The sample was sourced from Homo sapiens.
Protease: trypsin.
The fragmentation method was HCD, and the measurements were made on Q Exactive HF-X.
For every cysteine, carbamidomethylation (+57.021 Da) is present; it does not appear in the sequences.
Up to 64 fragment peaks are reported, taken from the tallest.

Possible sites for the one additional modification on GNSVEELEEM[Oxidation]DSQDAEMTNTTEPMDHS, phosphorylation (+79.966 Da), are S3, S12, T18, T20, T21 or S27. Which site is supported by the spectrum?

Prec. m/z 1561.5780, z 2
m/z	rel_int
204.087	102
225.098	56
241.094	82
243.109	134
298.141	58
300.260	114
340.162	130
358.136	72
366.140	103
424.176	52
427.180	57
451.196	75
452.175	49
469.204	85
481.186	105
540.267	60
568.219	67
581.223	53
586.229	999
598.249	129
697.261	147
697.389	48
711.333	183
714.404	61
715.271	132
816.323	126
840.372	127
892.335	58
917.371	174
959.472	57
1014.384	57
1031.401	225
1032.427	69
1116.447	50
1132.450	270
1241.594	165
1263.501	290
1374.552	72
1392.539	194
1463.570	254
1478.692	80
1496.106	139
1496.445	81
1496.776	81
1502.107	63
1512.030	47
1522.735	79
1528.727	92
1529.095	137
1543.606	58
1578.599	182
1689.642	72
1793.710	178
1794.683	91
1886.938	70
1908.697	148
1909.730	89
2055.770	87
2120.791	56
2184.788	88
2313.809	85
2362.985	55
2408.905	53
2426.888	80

The modification is assigned to S3: GNS[Phospho]VEELEEM[Oxidation]DSQDAEMTNTTEPMDHS. Placement on S3 fits y16 at 1793.710, y17 at 1908.697 and y19 at 2184.788; placement on S12 does not. The assignment to S3 agrees with y10 at 1132.450, y11 at 1263.501 and y13 at 1463.570, while the assignment to T18 does not. y10 at 1132.450, y11 at 1263.501 and y13 at 1463.570 can be matched with the modification on S3, but not with it on T20.

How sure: confident, 99%
Fragment assignments: y5 = 586.23, y11 = 1263.50, y10 = 1132.45, y13 = 1463.57, y9 = 1031.40, y12 = 1392.54, b7-H3PO4 = 711.33, y14 = 1578.60, y16 = 1793.71, y8 = 917.37, y17 = 1908.70, y6-H2O = 697.26, y2 = 243.11, y6 = 715.27, b4-H3PO4 = 340.16, b6-H3PO4 = 598.25, b8-H3PO4 = 840.37, y7 = 816.32, int PMDH = 481.19, y19 = 2184.79, y18 = 2055.77, b5-H3PO4 = 469.20, y20 = 2313.81, b3-H3PO4 = 241.09, y21 = 2426.89, y3 = 358.14, y12-H2O = 1374.55, y15-NH3 = 1689.64, y5-H2O = 568.22, y9-NH3 = 1014.38, y19-CH4SO = 2120.79, y2-H2O = 225.10, y21-H2O = 2408.91, b10-H3PO4 = 1116.45